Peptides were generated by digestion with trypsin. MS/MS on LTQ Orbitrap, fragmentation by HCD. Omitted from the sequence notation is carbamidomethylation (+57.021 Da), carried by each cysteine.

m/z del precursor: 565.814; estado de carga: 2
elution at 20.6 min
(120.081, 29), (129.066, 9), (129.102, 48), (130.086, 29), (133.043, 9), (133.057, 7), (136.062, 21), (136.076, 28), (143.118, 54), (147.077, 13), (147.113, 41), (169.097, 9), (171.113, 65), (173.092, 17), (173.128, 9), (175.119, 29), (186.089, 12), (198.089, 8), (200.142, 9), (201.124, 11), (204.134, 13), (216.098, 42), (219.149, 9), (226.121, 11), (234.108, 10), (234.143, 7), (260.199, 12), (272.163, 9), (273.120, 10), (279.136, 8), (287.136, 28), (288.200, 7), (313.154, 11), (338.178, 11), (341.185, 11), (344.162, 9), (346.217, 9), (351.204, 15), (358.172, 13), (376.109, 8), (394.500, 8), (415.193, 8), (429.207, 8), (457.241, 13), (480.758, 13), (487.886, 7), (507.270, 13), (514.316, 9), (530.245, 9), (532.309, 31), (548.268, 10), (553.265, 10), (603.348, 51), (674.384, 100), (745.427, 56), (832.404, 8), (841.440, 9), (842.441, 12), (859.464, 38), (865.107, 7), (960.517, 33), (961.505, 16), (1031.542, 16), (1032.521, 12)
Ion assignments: 147.11 y1 +K | 260.20 y2 +L | 532.31 y5 +SNA | 603.35 y6 +A | 674.38 y7 +A | 745.43 y8 +A | 859.46 y9 +N | 960.52 y10 +T | 480.76 y10^2 | 1031.54 y11 +A | 171.11 b2 +VA | 272.16 b3 +T | 457.24 b5 +NA | 129.10 y1-H2O | 130.09 y1-NH3 | 842.44 y9-NH3 | 507.27 y11-H2O^2 | 143.12 a2 | 173.09 internal AT | 186.09 internal NA | 198.09 internal TN-H2O | 216.10 internal TN | 273.12 internal ASN | 287.14 internal ATN | 358.17 internal ATNA
Sequence: VATNAAASNALK
Estimated probability: 99%
Other possibilities: -
Modified residues: none
Calculated monoisotopic mass: 1129.6091 Da
Explained intensity: 63%
Backbone bonds with an ion: 9 of 11
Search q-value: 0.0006
Precursor neutral mass: 1129.613 Da